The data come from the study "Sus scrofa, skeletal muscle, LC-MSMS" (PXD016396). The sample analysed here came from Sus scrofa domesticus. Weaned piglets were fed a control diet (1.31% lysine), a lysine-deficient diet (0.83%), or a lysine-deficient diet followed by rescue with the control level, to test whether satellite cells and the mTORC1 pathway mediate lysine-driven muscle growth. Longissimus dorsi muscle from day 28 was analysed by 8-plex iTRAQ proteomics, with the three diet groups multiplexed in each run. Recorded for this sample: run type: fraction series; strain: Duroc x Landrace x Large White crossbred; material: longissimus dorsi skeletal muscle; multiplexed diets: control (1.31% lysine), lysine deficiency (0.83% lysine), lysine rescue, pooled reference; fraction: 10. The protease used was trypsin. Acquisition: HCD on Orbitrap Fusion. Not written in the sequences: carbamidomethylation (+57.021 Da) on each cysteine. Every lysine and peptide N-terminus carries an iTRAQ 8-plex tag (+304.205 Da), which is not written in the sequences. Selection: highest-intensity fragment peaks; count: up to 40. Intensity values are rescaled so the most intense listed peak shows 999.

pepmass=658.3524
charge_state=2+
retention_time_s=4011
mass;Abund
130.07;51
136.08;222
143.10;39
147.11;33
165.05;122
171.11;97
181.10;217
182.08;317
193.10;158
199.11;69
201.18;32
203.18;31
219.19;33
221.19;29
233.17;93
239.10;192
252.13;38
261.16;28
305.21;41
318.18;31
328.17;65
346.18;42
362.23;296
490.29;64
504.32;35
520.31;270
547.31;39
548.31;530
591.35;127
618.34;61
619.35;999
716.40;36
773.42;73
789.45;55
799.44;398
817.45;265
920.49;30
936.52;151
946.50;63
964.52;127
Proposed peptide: GWAPTFIGY, 0.99
PTMs: only the fixed ones; Molecular formula: C58[13C]7H90N13[15N]O15; Theoretical neutral mass: 1314.6915 Da; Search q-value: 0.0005; Neutral mass: 1314.690 Da; Order taken from the database: none
Peaks accounted for: b3 (619.35); b2 (548.31); b5-H2O (799.44); y1 (182.08); b1 (362.23); a2 (520.31); b5 (817.45); imm Y (136.08); PT-H2O internal (181.10); y2 (239.10); a6 (936.52); a3 (591.35); b6 (964.52); IG internal (171.11); FI-CO internal (233.17); PT internal (199.11); PTF-H2O internal (328.17); b6-H2O (946.50); a5 (789.45); PTF internal (346.18); b4 (716.40); FIG internal (318.18); FI internal (261.16)